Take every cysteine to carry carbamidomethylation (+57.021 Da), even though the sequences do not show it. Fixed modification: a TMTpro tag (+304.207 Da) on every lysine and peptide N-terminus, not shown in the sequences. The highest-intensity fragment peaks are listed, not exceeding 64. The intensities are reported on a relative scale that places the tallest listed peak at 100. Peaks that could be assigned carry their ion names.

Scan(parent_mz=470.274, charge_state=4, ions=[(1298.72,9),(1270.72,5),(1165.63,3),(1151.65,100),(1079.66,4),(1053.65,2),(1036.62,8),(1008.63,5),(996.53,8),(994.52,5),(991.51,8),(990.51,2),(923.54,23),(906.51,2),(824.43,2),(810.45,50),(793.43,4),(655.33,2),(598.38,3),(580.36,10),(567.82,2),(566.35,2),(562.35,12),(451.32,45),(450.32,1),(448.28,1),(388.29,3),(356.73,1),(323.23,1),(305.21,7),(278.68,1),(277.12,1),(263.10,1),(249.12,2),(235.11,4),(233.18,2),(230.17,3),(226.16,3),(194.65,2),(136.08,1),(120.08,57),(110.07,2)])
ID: unknown
Precursor neutral mass: 1877.067 Da

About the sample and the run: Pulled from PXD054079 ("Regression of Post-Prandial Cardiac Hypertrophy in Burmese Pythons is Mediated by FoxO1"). Organism(s): Python bivittatus. Sample details: material: heart ventricle tissue; mixed: pooled feeding timepoints (TMT multiplex). The digesting enzyme was trypsin. Analysis was carried out on Q Exactive HF-X. The software merged each recognised isotope cluster into one peak at charge 1.